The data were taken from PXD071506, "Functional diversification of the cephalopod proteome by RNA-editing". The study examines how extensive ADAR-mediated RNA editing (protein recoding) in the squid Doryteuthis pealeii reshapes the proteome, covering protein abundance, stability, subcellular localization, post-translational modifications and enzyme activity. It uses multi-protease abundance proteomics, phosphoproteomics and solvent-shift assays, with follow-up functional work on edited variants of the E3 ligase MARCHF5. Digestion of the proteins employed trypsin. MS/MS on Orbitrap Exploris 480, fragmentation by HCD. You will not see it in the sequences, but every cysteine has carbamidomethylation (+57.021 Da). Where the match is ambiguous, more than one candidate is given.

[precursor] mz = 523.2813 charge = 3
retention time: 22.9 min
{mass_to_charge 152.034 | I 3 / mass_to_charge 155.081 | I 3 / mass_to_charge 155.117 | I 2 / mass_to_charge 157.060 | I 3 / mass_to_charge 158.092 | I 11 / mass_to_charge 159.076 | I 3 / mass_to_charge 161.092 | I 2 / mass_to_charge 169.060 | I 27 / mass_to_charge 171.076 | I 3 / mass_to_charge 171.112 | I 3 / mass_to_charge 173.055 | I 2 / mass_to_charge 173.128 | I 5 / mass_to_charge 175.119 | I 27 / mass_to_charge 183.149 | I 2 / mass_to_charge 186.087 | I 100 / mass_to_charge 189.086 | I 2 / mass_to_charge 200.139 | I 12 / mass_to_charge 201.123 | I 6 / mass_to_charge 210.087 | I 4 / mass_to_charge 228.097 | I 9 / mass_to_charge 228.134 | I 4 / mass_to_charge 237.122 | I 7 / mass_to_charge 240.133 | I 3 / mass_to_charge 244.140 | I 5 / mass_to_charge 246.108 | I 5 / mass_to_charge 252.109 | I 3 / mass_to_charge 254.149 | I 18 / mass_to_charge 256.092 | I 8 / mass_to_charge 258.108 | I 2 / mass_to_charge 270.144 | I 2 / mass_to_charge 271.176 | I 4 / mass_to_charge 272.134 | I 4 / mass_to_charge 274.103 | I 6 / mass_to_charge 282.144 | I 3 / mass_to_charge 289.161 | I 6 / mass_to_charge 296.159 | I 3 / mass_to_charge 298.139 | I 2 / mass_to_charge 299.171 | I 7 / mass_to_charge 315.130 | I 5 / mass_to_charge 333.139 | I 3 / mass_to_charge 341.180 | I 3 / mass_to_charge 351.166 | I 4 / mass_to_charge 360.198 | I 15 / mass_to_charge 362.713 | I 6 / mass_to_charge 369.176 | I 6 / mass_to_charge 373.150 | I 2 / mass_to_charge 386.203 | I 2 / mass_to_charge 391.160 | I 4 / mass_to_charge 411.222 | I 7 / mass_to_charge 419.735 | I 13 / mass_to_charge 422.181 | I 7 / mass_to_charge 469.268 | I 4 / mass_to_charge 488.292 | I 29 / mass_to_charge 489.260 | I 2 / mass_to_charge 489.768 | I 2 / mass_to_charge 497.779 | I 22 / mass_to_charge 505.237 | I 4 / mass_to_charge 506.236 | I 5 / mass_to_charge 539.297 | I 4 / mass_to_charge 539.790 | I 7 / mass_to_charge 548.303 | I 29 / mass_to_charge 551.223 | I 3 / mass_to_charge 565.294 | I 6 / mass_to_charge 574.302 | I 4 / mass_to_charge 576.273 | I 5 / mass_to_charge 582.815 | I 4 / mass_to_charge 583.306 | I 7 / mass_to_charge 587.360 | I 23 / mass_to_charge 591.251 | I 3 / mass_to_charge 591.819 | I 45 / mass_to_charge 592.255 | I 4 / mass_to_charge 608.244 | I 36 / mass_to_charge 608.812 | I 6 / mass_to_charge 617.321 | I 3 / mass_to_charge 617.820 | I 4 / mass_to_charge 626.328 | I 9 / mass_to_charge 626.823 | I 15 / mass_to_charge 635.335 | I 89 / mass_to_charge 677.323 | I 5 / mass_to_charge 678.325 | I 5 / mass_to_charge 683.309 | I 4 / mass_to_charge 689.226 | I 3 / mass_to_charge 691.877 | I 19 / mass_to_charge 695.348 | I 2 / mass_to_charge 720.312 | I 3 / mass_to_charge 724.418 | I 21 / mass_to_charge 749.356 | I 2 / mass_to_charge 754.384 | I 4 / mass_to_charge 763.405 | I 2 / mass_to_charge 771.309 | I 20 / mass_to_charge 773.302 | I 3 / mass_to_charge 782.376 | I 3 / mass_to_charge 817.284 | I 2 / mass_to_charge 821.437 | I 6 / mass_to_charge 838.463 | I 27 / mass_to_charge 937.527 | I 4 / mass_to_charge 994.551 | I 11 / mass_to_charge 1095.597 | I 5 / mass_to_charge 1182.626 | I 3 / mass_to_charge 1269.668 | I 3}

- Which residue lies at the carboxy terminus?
  The residue is arginine (R).

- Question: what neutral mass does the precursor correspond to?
  Neutral mass: 1566.822 Da; formula: (m/z − 1.00728) × 3.

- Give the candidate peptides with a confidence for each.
  ANISSTGVNHVKANR (99%)

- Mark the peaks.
  158.09 a2
159.08 int TG
161.09 int ST-CO
169.06 b2-NH3
171.08 int ST-H2O
173.13 int IS-CO
175.12 y1
186.09 b2
189.09 int ST
200.14 int KA
201.12 int IS
228.10 int STG-H2O
228.13 int NI
246.11 int STG
252.11 int NH
271.18 a3
272.13 y2-NH3
282.14 b3-NH3
289.16 y2
299.17 b3
333.14 int SSTG
360.20 y3
362.71 y6²⁺
369.18 b4-NH3
386.20 b4
411.22 y7-NH3²⁺
419.74 y7²⁺
469.27 y8²⁺
488.29 y4
497.78 y9²⁺
539.30 y10-H2O²⁺
539.79 y10-NH3²⁺
548.30 y10²⁺
582.82 y11-H2O²⁺
583.31 y11-NH3²⁺
587.36 y5
591.82 y11²⁺
626.33 y12-H2O²⁺
626.82 y12-NH3²⁺
635.34 y12²⁺
691.88 y13²⁺
724.42 y6
821.44 y7-NH3
838.46 y7
937.53 y8
994.55 y9
1095.60 y10
1182.63 y11
1269.67 y12

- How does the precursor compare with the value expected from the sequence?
  The calculated value is m/z 523.2815, and the resulting error is -0.4 ppm.